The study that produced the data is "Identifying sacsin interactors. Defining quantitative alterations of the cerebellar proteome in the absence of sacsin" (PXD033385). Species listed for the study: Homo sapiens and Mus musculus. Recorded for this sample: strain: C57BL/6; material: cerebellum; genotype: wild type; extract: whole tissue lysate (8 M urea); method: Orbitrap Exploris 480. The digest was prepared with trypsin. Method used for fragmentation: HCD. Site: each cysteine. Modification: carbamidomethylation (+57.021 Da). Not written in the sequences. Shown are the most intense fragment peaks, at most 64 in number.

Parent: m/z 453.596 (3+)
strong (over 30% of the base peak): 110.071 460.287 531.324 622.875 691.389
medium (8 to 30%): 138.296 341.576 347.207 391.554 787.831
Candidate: NAIRVHHALATR
Match probability: 90%
Mods: none; Share of listed intensity explained: 77%; Measured neutral mass: 1357.766 Da
Interpreted peaks:
m/z 110.071: Imm-H
m/z 347.207: y3
m/z 460.287: y4
m/z 531.324: y5
m/z 622.875: y11++
m/z 691.389: b6